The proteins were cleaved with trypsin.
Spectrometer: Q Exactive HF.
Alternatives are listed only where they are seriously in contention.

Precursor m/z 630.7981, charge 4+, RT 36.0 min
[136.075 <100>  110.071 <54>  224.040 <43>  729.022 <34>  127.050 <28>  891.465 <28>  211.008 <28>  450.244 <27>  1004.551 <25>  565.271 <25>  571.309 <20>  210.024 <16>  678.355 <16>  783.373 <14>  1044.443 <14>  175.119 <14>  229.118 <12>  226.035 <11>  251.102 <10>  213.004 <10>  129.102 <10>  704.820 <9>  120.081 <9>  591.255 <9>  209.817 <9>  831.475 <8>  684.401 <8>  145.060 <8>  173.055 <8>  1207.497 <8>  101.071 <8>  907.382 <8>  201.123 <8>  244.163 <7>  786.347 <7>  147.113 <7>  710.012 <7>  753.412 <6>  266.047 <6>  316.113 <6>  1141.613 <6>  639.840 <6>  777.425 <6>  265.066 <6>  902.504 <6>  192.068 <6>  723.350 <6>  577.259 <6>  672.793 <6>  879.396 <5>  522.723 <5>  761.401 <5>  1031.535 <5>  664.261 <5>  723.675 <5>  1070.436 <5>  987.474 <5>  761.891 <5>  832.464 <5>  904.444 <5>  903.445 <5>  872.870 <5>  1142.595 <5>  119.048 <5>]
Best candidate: GDYGGYRDDSGVHHLNVLDFQR
Match confidence: 0.99
Chemical formula: C109H158N34O36
Bonds covered: 13 of 21
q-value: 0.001
Observed mass: 2519.163 Da
Residues the ladder does not order: G1-D2, G5-D9, S10-V12, F20-Q21
Ions assigned: 101.071 -> Imm-Q | 110.071 -> Imm-H | 120.081 -> Imm-F | 136.075 -> Imm-Y | 145.060 -> a2 | 173.055 -> b2 | 175.119 -> y1 | 201.123 -> int(LD-CO) | 229.118 -> int(LD) | 450.244 -> y3 | 565.271 -> y4 | 571.309 -> y9++ | 639.840 -> y10++ | 678.355 -> y5 | 710.012 -> y18+++ | 729.022 -> y19+++ | 761.401 -> y13++ | 777.425 -> y6 | 783.373 -> y20+++ | 891.465 -> y7 | 1004.551 -> y8 | 1141.613 -> y9